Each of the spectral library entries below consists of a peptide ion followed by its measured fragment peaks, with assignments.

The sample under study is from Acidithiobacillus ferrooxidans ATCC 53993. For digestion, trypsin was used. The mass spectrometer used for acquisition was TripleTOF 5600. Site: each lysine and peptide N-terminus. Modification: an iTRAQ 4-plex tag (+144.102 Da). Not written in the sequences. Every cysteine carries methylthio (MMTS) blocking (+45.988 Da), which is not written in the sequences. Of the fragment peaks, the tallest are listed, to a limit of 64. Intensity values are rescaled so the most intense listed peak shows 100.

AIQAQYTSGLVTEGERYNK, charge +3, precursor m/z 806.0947
145.1075:14 cleaved tag | 188.1544:34 a1 | 216.1468:37 b1 | 228.1417:12 | 246.1530:13 | 270.1359:11 | 291.2121:16 y1 | 301.2325:21 a2 | 311.1362:14 | 313.1750:15
328.1609:10 int. QAQ | 329.2284:61 b2 | 359.1855:10 | 388.2322:12 y2-NH3 | 405.2575:25 y2 | 429.2613:29 | 457.2847:63 b3 | 474.2522:11 | 520.2522:10 | 528.3267:49 b4
545.3469:19 | 568.3154:19 y3 | 573.2446:15 | 601.3362:16 | 620.3121:11 | 621.3346:16 | 628.3800:12 | 638.2915:13 | 656.3766:42 b5 | 698.3286:13
724.4252:15 y4 | 819.4462:25 b6 | 880.9567:19 y14++ | 881.4205:18 | 893.4895:16 | 910.4724:14 | 910.4899:44 y6 | 944.9788:10 y15++ | 1021.5477:14 | 1036.0010:11 y17-NH3++
1039.5305:29 y7 | 1044.5433:16 y17++ | 1046.5066:16 | 1063.5815:19 | 1105.5768:12 | 1123.5669:19 y8-NH3 | 1140.5814:100 y8 | 1222.6145:16 y9-NH3 | 1239.6536:70 y9 | 1352.7240:15 y10
1409.7468:26 y11 | 1453.7278:18 | 1496.7690:15 | 1496.7837:62 y12 | 1547.7946:12 | 1580.7792:13 y13-NH3 | 1597.8279:28 y13 | 1597.8398:26 | 1598.7605:24 | 1760.8812:45 y14
1871.9491:13 y15-NH3 | 1959.9807:32 y16 | 2272.0852:25 | 2416.2375:85
ID confidence: 99%

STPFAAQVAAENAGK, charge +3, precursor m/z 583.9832
101.0817:8 | 110.0722:15 | 136.0756:17 | 143.0969:8 | 145.1105:13 cleaved tag | 175.1164:14 | 225.1129:13 | 226.0892:8 | 228.1760:11 | 244.1199:8
245.1194:8 | 246.1745:11 | 287.1968:9 | 289.1809:9 | 291.2180:43 y1 | 315.1859:9 | 316.1690:8 int. PFA | 330.1912:8 | 333.1829:26 b2 | 346.1908:11
348.2392:37 y2 | 360.1947:11 | 363.1590:10 | 373.2220:9 | 374.1927:12 | 386.2233:9 | 398.2526:8 | 399.2232:10 | 419.2696:17 y3 | 420.2540:10
445.2372:12 | 461.2411:9 | 477.2849:23 | 488.2671:8 | 501.2812:10 | 505.2794:10 | 509.2494:16 | 516.2933:13 y9++ | 528.2837:8 | 533.3183:29 y4
537.2473:17 | 539.2947:8 | 542.3119:10 | 549.3187:24 a4 | 561.3239:12 | 577.3114:60 b4 | 620.3579:16 a5 | 646.3604:15 | 648.3514:100 b5 | 648.3554:10
658.3922:16 | 662.3561:21 y5 | 693.3376:25 | 719.3871:45 b6 | 733.4077:28 y6 | 736.4137:17 | 787.4280:12 | 804.4330:33 y7 | 828.4257:8 | 847.4424:47 b7
856.4309:14 | 903.5030:9 y8 | 926.4704:9 | 1029.5128:8
ID confidence: 99%

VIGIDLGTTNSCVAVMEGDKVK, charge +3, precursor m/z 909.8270
110.0746:21 | 145.1073:31 | 216.1435:21 | 244.1815:38 b1 | 286.1537:23 | 291.2143:31 y1 | 357.2560:23 b2 | 370.2130:22 | 414.2858:32 b3 | 415.2410:26
455.2222:20 | 495.2789:24 | 518.2953:20 | 527.3547:21 | 540.2897:24 | 544.3211:19 int. GDKV | 551.3253:20 | 560.2888:26 | 582.3124:19 | 583.2767:31
603.3208:27 | 608.3107:22 | 612.3106:22 | 640.3442:22 | 642.3964:100 b5 | 662.4617:22 | 662.4912:44 y3 | 680.3684:21 | 690.3760:26 | 705.3196:30
707.3468:30 | 727.4402:33 | 740.3895:28 | 755.4592:38 | 761.3980:20 | 766.3703:27 | 768.3716:21 | 775.3555:23 | 793.4066:28 | 804.3896:32
812.4892:36 b7 | 820.4517:21 | 834.5331:20 y5 | 835.5147:34 | 846.4337:30 | 867.5087:20 | 903.4830:20 | 913.5391:47 b8 | 945.4778:26 | 952.5027:28
964.5761:31 | 968.5358:20 | 974.4866:38 | 989.5201:23 | 1022.5033:26 | 1063.5354:24 | 1094.6338:63 | 1128.6177:41 b10 | 1169.5632:21 | 1189.6025:23
1190.6501:19 | 1193.6885:53 y8 | 1264.7240:81 y9 | 1599.8052:26 y12
ID confidence: 99%

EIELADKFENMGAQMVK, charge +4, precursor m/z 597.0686
101.0710:13 immonium Q | 104.0536:13 immonium M | 120.0808:6 immonium F | 145.1099:26 cleaved tag | 167.0814:6 | 228.1820:14 | 230.1384:6 | 246.1575:27 a1 | 246.1976:8 | 274.1535:53 b1
291.2166:100 y1 | 301.2007:9 | 359.2440:7 a2 | 387.2363:31 b2 | 390.2835:77 y2 | 392.2825:7 | 420.2738:6 int. KF | 459.2690:7 int. ADK | 488.2849:10 a3 | 516.2797:64 b3
521.3228:52 y3 | 549.3176:8 int. KFE | 572.3488:5 int. LADK | 578.3423:5 | 629.3605:32 b4 | 631.3697:12 y4-H2O | 632.3526:35 y4-NH3 | 649.3868:9 y4 | 663.3574:19 int. KFEN | 664.3499:6
673.3852:5 | 700.4022:9 b5 | 701.3992:9 | 735.3820:5 | 760.4157:8 y6-NH3 | 778.3906:13 | 814.4728:5 | 815.4258:30 b6 | 820.4662:8 | 848.4644:6
849.4291:12 | 851.4250:5 | 933.5449:6 | 943.5214:12 | 962.5187:9 | 977.5089:6 | 1037.4817:5 | 1062.5997:6 | 1072.5872:5 | 1087.6165:22 b7
1090.5873:6 | 1091.5681:14 | 1204.6427:8 | 1206.6906:9 a8 | 1219.6423:7 | 1234.6848:12 b8 | 1315.6566:6 | 1333.6875:12 | 1363.7299:24 b9 | 1449.7842:7 a10
1459.7753:8 b10-H2O | 1477.7760:49 b10 | 1503.7994:7 | 1665.8356:16 b12
ID confidence: 99%